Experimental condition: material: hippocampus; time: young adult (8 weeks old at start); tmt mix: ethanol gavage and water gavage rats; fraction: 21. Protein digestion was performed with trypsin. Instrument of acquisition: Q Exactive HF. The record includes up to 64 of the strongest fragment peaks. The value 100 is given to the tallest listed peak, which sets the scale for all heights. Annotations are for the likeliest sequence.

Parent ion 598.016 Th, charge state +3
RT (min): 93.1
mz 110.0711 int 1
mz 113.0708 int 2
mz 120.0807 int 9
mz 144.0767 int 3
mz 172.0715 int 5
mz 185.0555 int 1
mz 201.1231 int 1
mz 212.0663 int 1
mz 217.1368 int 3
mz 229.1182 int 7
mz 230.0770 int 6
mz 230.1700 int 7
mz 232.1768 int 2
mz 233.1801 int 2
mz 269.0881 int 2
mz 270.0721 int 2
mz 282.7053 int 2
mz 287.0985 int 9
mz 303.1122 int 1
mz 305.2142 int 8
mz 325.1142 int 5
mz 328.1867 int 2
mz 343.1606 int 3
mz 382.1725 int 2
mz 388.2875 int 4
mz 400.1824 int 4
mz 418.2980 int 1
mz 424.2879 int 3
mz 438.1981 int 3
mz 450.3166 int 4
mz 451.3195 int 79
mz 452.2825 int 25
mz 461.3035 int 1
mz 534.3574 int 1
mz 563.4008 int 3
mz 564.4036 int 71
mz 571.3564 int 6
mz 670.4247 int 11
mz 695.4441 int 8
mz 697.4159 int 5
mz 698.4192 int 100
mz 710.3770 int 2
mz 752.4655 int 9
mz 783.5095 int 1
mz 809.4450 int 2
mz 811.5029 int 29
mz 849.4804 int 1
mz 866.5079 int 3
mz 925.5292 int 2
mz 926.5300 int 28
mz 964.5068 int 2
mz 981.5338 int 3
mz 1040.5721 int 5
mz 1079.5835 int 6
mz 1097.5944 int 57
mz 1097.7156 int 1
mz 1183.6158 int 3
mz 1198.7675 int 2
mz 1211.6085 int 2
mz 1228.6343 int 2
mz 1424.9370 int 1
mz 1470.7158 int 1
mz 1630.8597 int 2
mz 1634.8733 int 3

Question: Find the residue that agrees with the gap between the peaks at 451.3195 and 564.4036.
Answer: That is a gap of 113.0841, so it matches leucine or isoleucine (L/I) (residue mass 113.0841).

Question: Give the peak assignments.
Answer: Imm-F at 120.08, int(NG-CO) at 144.08, int(NG) at 172.07, int(LD-CO) at 201.12, int(LD) at 229.12, int(DN) at 230.08, y2^2 at 282.71, int(DNG) at 287.10, int(NGM) at 303.11, whole tag at 305.21, int(VLD) at 328.19, int(LDN) at 343.16, int(LDNG) at 400.18, a1 at 424.29, y1 at 451.32, b1 at 452.28, y2 at 564.40, a2 at 571.36, a3 at 670.42, y3 at 695.44, b3 at 698.42, y4 at 752.47, a4 at 783.51, b4 at 811.50, y5-NH3 at 849.48, y5 at 866.51, b5 at 926.53, y6-NH3 at 964.51, y6 at 981.53, b6 at 1040.57, b7-H2O at 1079.58, b7 at 1097.59, b8-NH3 at 1211.61, b8 at 1228.63

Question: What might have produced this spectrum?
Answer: (+304.21)-FFVLDNGMLK(+304.21)
How sure: firm, 99%